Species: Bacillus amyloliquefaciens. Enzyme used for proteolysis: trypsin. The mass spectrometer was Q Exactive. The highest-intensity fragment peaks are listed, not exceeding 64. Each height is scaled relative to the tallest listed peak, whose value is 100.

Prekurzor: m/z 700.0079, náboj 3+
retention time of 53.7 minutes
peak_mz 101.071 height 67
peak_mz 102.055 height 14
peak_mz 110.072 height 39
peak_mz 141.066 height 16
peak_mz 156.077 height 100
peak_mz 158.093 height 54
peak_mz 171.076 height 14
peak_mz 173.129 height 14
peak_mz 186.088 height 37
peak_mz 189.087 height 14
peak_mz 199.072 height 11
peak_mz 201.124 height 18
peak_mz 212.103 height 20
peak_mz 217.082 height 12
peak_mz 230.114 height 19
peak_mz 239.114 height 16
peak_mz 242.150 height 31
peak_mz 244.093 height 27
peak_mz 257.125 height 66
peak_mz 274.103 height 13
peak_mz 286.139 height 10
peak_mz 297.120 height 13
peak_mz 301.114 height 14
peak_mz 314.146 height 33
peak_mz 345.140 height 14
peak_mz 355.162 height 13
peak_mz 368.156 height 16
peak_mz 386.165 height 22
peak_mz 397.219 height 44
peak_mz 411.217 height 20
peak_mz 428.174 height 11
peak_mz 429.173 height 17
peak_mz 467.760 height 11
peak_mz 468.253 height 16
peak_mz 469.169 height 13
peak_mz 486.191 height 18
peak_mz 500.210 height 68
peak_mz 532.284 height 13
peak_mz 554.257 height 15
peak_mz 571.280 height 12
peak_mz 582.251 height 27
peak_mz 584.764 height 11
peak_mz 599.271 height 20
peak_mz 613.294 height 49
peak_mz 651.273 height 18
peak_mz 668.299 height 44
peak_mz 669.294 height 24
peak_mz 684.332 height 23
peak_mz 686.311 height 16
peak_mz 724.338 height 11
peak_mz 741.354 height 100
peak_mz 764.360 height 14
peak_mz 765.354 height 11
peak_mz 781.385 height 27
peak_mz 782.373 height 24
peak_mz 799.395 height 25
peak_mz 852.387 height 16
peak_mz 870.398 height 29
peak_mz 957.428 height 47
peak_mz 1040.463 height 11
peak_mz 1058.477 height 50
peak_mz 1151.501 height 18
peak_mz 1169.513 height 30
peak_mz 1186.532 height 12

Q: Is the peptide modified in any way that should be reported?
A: No modification to report.

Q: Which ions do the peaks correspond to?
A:
y_1: 156.077
y_2: 257.125
y_3: 386.165
y_4: 500.210
y_5: 613.294
y_6: 684.332
y_7: 741.354
y_8: 870.398
y_9: 957.428
y_10: 1058.477
y_11: 1186.532
b_2: 186.088
b_3: 314.146
b_4: 429.173
b_5: 486.191
b_7: 686.311
b_8: 799.395
y_2-H2O: 239.114
y_3-H2O: 368.156
y_8-H2O: 852.387
y_10-H2O: 1040.463
y_11-NH3: 1169.513
y_11-H2O²⁺: 584.764
b_3-NH3: 297.120
b_5-NH3: 469.169
b_6-NH3: 582.251
b_7-H2O: 668.299
b_8-H2O: 781.385
b_8-NH3: 782.373
a_2: 158.093
int TS-H2O: 171.076
int IS-CO: 173.129
int TS: 189.087
int SE-H2O: 199.072
int IS: 201.124
int QT-H2O: 212.103
int SE: 217.082
int QT: 230.114
int IQ: 242.150
int QD: 244.093
int SEG: 274.103
int DGI: 286.139
int QDG: 301.114
int NET: 345.140
Q immonium: 101.071
E immonium: 102.055
H immonium: 110.072

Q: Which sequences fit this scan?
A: NAQDGISLIQTSEGALNETH (confidence 0.99)

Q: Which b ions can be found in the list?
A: b2, b3, b4, b5, b7 and b8.

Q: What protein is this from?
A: Flagellin (A0A4Y5N1H5), residues 65 to 84 (shared; other genes: 3).